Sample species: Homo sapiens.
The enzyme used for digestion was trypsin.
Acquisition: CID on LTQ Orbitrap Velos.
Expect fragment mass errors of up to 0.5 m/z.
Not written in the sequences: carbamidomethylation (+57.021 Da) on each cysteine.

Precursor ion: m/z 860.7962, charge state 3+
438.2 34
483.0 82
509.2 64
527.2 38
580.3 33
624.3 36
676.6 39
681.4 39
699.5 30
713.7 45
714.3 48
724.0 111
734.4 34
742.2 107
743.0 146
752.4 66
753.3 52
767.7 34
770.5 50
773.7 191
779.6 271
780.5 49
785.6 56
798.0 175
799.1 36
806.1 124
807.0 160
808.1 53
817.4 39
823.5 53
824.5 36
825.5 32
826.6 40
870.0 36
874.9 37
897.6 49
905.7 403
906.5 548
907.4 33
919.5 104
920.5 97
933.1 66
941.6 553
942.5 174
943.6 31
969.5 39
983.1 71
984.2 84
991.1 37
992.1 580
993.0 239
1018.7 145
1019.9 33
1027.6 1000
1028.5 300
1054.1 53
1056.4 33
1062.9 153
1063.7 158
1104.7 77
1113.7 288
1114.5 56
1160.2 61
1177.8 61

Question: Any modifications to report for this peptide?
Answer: Yes. Modification(s): a SILAC label on K26.

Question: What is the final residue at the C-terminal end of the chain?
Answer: K (lysine).

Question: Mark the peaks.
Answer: y9 (919.5) | y18^2 (905.7) | y19^2 +A (941.6) | y20^2 +T (992.1) | y21^2 +A (1027.6) | y22^2 +A (1062.9) | y23^2 +T (1113.7) | y24^2 +Q (1177.8) | b5 (527.2) | b7 +AT (699.5) | b8 +A (770.5) | b10 +AQ (969.5) | y21-H2O^2 (1018.7) | b4-H2O (438.2) | b7-H2O (681.4) | b8-H2O (752.4)

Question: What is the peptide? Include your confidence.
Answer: LLQTAATAAQQGGQANHPTAAVVTEK(+4.03) (99%)

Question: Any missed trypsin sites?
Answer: The peptide contains none.